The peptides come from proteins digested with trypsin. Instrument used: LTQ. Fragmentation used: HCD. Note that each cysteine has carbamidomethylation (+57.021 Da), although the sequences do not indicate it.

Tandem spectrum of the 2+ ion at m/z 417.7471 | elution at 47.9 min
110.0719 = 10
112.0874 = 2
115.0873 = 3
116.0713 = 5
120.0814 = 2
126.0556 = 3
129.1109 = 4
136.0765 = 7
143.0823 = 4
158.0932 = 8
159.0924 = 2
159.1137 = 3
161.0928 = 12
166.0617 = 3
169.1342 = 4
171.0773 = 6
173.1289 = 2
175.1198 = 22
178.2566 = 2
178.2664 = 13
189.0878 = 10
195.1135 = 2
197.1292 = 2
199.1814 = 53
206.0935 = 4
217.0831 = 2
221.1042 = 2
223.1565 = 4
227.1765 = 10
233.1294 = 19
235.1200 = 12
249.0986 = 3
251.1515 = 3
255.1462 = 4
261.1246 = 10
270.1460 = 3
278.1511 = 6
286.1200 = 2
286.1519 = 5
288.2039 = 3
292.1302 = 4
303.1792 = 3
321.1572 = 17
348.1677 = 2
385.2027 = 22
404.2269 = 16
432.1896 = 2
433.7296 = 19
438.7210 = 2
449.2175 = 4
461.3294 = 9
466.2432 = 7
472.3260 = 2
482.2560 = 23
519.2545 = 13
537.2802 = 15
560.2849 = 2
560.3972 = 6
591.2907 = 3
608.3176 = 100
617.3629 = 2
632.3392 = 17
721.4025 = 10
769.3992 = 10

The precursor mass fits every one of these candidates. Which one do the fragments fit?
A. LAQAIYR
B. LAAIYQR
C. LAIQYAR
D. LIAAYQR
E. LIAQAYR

Answer: D

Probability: 99%
Matched peaks: {"y1": 175.12, "y2": 303.18, "y3": 466.24, "y4": 537.28, "y5": 608.32, "y6": 721.40, "b2": 227.18, "y1-NH3": 158.09, "y2-NH3": 286.15, "y3-NH3": 449.22, "y5-NH3": 591.29, "a2": 199.18, "internal AA-CO": 115.09, "internal AA": 143.08, "internal YQ": 292.13, "imm R-NH3": 112.09, "imm Y": 136.08}
Likely interfering peptide: TSVPPHIDAGTR, 3+, precursor 417.56. Ions: b2 189.09, y4 404.23, y5 519.25, y6 632.34, y7 769.40